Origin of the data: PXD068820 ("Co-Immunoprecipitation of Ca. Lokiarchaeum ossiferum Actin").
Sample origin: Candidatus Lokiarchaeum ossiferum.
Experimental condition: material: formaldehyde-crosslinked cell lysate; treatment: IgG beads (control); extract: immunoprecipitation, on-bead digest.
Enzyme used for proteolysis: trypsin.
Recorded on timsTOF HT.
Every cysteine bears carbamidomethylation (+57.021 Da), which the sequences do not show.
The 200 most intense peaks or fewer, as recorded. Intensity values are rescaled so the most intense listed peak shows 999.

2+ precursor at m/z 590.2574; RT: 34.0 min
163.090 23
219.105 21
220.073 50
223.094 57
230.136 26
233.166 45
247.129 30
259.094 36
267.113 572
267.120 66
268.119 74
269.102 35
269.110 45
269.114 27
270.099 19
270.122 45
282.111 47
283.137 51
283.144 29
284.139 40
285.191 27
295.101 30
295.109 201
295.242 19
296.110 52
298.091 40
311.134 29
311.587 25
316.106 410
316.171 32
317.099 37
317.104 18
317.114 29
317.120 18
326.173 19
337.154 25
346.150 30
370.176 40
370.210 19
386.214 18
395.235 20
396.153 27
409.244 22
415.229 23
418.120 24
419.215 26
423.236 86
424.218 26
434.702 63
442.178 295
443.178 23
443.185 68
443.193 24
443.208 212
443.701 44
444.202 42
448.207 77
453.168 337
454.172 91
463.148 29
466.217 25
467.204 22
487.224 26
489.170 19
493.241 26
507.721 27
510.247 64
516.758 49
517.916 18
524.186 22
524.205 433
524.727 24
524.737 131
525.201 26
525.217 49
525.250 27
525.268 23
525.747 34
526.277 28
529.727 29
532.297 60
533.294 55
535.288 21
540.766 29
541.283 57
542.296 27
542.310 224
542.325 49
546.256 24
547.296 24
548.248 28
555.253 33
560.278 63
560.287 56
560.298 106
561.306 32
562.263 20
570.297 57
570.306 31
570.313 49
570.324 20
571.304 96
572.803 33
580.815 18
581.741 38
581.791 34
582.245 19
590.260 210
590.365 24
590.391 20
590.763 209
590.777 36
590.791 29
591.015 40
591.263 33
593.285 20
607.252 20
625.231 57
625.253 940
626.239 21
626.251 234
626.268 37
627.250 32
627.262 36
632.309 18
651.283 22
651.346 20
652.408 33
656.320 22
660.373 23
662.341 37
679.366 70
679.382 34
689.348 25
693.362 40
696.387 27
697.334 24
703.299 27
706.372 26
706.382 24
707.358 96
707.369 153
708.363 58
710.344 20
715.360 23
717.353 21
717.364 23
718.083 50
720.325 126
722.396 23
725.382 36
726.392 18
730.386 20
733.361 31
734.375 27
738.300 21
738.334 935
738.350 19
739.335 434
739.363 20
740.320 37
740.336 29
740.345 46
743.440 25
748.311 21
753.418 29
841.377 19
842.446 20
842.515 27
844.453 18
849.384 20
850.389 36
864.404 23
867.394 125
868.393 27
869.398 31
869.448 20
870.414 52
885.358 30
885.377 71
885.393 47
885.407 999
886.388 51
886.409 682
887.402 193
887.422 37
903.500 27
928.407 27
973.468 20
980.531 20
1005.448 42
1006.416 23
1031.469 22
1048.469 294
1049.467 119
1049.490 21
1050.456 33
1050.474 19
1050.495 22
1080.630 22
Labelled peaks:
267.11	a2
268.12	a2 isotope
295.11	b2
296.11	b2 isotope
316.11	y2
423.24	int LTAH
442.18	b3
443.18	b3 isotope
443.19	b3 isotope
443.21	y7++
453.17	y3
454.17	y3 isotope
524.21	y4
524.74	y8++
525.27	int YFLT
555.25	b4
581.74	prec-NH3++
582.25	prec-NH3++ isotope
590.26	prec++
590.76	prec++ isotope
607.25	y5-H2O
625.25	y5
626.25	y5 isotope
627.25	y5 2nd isotope
656.32	b5
720.33	y6-H2O
738.33	y6
739.34	y6 isotope
740.34	y6 2nd isotope
864.40	b7
867.39	y7-H2O
868.39	y7-H2O isotope
885.41	y7
886.41	y7 isotope
1048.47	y8
1049.47	y8 isotope
1050.47	y8 2nd isotope
ID: MYFLTAHHC [0.99]
Mods: only the fixed ones; Molecular formula: C53H74N14O13S2; Calculated monoisotopic mass: 1178.5001 Da; Share of listed intensity explained: 59%; Bonds covered: 7 of 8; Neutral mass: 1178.500 Da; Peptide ends: one end was not made by the enzyme